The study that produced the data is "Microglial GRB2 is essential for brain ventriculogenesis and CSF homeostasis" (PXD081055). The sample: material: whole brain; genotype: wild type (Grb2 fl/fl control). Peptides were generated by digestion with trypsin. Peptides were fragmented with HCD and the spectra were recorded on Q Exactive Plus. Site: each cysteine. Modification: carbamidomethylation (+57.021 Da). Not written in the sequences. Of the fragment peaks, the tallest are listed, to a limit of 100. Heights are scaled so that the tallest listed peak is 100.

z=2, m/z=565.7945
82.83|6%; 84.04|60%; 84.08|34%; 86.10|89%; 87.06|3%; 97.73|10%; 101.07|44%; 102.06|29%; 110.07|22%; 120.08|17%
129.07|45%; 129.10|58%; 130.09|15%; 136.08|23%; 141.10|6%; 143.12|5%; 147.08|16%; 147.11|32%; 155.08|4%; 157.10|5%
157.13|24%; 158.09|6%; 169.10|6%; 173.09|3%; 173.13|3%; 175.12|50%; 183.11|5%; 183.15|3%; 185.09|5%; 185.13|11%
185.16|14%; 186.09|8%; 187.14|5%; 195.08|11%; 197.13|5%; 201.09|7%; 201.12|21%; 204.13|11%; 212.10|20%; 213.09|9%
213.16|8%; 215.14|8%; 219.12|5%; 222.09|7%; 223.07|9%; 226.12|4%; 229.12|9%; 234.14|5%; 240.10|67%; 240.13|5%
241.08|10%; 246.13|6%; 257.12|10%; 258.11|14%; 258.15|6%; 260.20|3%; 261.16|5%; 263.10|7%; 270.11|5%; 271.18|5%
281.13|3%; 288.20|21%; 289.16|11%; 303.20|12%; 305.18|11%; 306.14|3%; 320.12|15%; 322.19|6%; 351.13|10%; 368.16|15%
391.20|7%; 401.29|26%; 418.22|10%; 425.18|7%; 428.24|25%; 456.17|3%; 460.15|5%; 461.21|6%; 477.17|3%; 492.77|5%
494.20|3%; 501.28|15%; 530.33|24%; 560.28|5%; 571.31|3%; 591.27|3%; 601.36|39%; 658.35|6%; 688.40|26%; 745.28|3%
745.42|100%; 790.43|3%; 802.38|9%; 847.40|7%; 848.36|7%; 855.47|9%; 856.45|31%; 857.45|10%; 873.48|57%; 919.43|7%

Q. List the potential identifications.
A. EQQGSAELLR (confidence 99%)

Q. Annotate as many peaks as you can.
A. 175.12: y1+, 288.20: y2+, 401.29: y3+, 530.33: y4+, 601.36: y5+, 688.40: y6+, 745.42: y7+, 873.48: y8+, 501.28: y9++, 258.11: b2+, 158.09: y1-NH3+, 271.18: y2-NH3+, 855.47: y8-H2O+, 856.45: y8-NH3+, 428.24: y8-H2O++, 240.10: b2-H2O+, 241.08: b2-NH3+, 368.16: b3-H2O+, 425.18: b4-H2O+, 102.06: a1+, 173.09: int AE-CO, 186.09: int QG, 201.09: int AE, 257.12: int QQ, 84.04: E-H2O immonium, 86.10: L/I immonium, 101.07: Q immonium

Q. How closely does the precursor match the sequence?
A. m/z (calc) = 565.7937; error = +1.5 ppm.